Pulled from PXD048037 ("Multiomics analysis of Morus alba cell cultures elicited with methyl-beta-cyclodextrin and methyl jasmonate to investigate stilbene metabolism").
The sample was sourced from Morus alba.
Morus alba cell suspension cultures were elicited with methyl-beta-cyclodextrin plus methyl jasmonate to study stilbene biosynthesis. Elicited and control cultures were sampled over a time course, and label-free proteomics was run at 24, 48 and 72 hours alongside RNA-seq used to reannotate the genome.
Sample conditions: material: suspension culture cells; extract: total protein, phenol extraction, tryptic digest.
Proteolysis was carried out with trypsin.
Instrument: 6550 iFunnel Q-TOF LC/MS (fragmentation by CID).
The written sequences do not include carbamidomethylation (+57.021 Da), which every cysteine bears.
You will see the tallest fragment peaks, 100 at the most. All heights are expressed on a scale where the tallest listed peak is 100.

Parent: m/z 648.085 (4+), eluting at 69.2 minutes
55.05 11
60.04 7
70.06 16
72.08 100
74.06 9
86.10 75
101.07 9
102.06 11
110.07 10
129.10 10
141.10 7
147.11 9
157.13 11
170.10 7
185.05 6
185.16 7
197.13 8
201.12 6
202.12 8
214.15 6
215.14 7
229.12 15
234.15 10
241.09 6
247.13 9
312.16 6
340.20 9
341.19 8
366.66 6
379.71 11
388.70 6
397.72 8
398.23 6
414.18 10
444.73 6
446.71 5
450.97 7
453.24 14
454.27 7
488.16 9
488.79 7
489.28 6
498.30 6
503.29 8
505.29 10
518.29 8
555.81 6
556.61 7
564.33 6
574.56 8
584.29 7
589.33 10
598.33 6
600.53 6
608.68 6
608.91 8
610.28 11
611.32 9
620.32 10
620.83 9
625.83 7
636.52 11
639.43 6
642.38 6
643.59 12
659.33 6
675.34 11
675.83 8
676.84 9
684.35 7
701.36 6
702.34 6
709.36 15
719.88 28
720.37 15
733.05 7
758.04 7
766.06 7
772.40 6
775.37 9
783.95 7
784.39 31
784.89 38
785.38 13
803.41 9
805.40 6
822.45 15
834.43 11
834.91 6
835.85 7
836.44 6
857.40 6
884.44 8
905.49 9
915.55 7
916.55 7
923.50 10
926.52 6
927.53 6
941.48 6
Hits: {"FEHPVVLTVEAQAEHVGDLGGGLSK": 0.90}
Modified residues: none | Elemental formula: C115H181N31O37 | Monoisotopic mass: 2588.3235 Da | Matched intensity: 49% | Order not shown by the fragments: F1-H3, P4-V6, A13-V16, G17-L19, G20-L23
Interpreted peaks:
| m/z | ion |
|---|---|
| 72.08 | immonium V |
| 86.10 | immonium L/I |
| 784.89 | y16^2+i |
| 784.39 | y16^2 |
| 719.88 | y15^2 |
| 70.06 | immonium P |
| 822.45 | b7 |
| 709.36 | b6 |
| 453.24 | b8-H2O^2 |
| 643.59 | p-H2O^4 |
| 675.34 | y14-H2O^2 |
| 129.10 | y1-H2O |
| 414.18 | b3 |
| 923.50 | b8 |
| 620.32 | y13^2 |
| 234.15 | y2 |
| 147.11 | y1 |
| 905.49 | b8-H2O |
| 74.06 | y1^2 |
| 101.07 | immonium Q |
| 803.41 | y9 |
| 775.37 | y16-H2O^2 |
| 611.32 | y13-H2O^2 |
| 518.29 | y6 |
| 675.83 | y14-NH3^2 |
| 197.13 | internal PV |
| 884.44 | y18^2 |
| 684.35 | y14^2 |
| 60.04 | immonium S |
| 201.12 | internal TV |